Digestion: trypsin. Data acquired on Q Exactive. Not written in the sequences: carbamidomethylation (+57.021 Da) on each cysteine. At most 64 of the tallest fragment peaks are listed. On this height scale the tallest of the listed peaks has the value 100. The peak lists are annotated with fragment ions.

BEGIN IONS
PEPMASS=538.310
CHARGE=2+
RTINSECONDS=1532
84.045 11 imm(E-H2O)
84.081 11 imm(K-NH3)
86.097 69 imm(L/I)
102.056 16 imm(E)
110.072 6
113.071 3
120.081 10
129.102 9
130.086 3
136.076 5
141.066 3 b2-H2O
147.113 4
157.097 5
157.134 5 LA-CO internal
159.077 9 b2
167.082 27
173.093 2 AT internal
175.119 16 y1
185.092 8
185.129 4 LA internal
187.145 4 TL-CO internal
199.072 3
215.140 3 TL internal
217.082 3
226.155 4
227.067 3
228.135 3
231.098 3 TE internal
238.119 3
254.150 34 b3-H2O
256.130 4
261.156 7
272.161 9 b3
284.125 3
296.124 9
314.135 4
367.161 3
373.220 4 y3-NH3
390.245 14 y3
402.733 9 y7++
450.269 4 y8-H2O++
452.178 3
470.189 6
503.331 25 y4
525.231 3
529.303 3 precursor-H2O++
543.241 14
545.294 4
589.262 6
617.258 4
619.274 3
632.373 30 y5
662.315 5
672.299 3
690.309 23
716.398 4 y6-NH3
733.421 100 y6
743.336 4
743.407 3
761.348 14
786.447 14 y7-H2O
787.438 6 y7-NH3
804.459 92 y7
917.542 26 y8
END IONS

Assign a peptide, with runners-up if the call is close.
GTLATEISKR (99%)